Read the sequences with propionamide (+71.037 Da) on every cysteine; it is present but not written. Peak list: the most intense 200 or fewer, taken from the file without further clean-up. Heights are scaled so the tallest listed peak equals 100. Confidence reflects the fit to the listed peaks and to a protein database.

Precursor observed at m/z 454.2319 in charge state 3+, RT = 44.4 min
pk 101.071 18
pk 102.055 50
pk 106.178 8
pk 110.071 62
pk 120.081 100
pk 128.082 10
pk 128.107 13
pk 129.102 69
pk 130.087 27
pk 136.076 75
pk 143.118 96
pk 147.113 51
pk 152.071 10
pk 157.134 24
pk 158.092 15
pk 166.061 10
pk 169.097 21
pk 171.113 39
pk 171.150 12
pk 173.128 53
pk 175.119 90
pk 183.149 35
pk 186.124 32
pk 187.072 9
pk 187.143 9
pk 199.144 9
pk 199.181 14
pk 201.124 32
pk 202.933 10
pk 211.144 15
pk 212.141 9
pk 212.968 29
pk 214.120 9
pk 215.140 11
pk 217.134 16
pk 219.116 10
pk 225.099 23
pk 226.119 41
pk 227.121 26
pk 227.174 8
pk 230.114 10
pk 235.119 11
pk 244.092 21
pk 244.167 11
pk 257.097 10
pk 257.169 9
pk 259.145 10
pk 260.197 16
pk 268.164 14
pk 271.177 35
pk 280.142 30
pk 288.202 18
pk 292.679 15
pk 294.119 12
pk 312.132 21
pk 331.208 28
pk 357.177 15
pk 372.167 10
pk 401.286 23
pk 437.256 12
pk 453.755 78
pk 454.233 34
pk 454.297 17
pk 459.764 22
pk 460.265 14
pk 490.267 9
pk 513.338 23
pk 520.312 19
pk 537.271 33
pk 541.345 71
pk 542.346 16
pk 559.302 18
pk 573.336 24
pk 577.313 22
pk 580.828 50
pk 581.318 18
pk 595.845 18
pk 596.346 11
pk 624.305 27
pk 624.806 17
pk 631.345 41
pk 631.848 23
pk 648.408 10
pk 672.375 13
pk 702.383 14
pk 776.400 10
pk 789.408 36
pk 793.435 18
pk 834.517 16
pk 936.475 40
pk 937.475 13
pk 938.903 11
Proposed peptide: LSSHFSEGDLLR, probability 99%
Elemental formula: C59H93N17O20 | Calculated mass: 1359.6783 Da | Matched intensity: 33% | Backbone bonds with an ion: 10 of 11 | Protein: Organic cation transporter-like protein 2 (SLC22A18, A0AAA9TLE3) | Species: Bos taurus | Residues whose order the peaks leave open: G8-D9
Peak labels: y1 175.119, y2 288.202, y3 401.286, y5 573.336, y6 702.383, y7 789.408, y8 936.475, y9++ 537.271, y11++ 624.305, b2 201.124, y1-NH3 158.092, y2-NH3 271.177, a2 173.128, precursor+++ 454.233, int(SSH-H2O) 294.119, int(SSH) 312.132, int(SHF) 372.167, imm(E) 102.055, imm(H) 110.071, imm(F) 120.081, y11++ M+1 624.806, y8 M+1 937.475

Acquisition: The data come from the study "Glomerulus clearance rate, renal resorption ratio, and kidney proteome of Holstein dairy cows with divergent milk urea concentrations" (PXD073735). The biological source of the sample is Bos taurus. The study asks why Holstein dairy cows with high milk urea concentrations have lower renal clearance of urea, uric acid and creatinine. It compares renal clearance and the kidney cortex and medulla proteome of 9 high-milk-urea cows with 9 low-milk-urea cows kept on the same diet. Sample conditions: strain: German Holstein; material: kidney cortex and medulla; medium: total mixed ration, 15% crude protein. Proteins were digested with trypsin. For these measurements the instrument was Q Exactive HF.